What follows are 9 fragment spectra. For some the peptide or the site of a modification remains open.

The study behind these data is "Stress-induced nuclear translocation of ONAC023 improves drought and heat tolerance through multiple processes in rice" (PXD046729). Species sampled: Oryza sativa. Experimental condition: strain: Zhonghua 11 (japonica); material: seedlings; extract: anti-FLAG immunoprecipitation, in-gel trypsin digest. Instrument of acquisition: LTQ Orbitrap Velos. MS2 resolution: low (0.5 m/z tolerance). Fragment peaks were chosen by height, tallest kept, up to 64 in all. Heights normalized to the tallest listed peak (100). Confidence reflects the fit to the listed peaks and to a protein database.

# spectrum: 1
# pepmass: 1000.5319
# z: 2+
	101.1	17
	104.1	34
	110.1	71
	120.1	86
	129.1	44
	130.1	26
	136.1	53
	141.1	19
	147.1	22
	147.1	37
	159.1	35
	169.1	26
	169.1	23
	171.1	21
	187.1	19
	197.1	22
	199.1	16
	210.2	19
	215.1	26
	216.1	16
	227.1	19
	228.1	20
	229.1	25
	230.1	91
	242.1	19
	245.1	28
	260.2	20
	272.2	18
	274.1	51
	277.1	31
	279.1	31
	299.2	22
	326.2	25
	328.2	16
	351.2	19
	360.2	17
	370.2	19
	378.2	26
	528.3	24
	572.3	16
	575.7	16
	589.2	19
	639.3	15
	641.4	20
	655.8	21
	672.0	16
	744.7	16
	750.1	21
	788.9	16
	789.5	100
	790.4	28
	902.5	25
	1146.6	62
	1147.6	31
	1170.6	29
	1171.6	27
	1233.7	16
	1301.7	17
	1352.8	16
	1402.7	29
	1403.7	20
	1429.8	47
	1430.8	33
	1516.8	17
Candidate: no reliable match

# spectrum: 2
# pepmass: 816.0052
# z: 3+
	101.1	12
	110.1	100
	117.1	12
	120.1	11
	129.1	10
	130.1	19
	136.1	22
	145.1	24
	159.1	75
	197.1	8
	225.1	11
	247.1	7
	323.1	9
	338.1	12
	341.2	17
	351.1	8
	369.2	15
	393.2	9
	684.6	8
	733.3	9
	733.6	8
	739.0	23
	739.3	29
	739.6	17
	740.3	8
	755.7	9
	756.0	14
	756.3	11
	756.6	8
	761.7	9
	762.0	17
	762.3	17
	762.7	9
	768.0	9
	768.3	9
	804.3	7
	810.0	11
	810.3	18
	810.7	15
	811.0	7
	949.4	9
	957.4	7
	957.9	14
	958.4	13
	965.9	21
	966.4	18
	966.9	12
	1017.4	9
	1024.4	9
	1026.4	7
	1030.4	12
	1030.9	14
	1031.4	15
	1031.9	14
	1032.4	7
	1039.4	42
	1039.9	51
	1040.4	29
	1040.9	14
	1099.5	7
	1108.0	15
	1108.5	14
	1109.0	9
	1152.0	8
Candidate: no confident match

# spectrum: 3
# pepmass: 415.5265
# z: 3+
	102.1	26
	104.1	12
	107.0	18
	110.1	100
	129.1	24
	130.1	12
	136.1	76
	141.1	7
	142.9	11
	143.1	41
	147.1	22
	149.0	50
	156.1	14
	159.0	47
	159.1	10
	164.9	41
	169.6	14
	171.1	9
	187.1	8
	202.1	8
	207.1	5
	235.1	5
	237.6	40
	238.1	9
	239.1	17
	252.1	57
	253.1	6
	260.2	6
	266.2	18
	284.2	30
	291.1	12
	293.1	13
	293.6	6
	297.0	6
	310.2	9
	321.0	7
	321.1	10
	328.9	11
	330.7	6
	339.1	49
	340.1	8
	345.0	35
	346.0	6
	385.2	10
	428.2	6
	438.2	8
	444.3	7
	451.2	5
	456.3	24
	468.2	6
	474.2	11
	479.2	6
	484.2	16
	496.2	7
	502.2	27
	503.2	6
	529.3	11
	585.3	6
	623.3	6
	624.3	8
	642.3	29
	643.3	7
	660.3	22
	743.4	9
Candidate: unidentified

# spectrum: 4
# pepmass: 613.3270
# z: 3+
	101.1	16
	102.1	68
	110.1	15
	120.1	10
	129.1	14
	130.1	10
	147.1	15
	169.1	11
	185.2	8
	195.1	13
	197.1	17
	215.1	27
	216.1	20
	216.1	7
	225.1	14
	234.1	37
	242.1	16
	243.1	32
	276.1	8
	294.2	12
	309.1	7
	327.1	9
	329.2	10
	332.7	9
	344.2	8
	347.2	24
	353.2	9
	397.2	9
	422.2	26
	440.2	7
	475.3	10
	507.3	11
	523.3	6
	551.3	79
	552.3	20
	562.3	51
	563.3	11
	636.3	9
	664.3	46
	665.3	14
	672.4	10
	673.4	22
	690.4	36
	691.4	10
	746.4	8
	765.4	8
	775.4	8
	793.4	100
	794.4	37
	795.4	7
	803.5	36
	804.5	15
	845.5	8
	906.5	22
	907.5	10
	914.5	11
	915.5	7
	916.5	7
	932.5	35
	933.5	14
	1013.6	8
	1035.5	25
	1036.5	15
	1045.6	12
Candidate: no reliable match

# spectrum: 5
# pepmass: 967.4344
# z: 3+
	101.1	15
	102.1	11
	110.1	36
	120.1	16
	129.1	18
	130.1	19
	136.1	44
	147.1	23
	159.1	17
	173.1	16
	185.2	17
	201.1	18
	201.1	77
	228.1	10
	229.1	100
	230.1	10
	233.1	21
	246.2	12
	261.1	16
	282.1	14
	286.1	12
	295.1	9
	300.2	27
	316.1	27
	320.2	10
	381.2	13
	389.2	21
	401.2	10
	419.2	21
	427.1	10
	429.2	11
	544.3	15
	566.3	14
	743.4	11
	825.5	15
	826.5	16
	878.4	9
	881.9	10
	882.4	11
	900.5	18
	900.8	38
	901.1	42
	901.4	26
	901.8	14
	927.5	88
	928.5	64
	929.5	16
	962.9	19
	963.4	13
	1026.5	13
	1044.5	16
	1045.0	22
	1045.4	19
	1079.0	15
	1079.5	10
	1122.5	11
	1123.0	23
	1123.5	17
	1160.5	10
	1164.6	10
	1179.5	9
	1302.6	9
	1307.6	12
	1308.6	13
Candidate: no reliable match

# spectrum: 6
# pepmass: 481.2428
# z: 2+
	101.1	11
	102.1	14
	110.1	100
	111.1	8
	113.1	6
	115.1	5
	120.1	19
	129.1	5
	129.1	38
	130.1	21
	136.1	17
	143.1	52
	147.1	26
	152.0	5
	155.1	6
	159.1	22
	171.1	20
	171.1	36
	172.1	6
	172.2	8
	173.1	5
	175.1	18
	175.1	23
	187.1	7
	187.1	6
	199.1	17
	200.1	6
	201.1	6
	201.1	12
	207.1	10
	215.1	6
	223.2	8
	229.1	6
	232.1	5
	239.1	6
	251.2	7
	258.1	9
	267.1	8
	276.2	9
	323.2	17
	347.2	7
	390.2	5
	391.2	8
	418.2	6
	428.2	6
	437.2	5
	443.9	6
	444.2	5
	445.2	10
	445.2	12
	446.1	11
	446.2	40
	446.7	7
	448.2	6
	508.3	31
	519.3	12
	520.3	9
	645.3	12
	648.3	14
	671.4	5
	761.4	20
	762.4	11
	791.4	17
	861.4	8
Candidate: no peptide assigned

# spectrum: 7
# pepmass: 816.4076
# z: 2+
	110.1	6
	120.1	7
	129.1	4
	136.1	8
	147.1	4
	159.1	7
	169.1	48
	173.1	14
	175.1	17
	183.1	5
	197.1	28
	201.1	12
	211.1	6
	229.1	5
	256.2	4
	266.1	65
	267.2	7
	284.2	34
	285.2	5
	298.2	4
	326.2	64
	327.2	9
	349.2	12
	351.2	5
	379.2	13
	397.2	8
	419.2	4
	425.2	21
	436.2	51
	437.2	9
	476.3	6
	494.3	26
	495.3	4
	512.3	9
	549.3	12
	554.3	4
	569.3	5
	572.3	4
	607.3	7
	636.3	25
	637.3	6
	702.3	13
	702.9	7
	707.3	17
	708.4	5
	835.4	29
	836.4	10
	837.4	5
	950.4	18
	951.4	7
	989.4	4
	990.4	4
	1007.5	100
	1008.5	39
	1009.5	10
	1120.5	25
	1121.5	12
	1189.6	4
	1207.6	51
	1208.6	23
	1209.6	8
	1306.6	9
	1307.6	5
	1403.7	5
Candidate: none found

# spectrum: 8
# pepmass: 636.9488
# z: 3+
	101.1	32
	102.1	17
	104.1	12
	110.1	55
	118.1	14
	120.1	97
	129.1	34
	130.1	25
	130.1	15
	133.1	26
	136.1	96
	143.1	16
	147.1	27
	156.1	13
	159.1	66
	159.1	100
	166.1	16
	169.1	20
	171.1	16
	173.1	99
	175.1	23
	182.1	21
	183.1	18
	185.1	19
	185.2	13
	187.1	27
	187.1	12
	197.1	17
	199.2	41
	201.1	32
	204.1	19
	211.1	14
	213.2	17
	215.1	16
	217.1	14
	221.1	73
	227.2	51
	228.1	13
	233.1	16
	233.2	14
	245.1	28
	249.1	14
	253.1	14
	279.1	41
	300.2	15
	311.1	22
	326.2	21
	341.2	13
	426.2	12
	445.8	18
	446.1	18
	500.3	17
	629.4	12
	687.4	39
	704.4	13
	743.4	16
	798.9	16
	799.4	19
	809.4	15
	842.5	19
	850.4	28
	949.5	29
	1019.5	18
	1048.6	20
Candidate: no confident match

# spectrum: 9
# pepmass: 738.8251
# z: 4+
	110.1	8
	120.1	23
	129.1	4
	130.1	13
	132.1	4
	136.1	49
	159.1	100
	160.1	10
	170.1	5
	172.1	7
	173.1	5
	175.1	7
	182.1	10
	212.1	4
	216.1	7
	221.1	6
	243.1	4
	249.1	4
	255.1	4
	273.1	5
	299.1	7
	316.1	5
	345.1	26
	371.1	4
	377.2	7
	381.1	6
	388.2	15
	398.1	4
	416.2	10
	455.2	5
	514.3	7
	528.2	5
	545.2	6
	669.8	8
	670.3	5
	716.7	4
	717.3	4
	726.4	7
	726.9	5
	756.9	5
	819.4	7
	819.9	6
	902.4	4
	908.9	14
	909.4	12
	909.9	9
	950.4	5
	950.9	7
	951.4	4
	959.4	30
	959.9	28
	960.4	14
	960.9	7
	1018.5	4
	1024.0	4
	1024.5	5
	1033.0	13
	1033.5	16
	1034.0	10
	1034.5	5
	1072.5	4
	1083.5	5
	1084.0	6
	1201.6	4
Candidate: unknown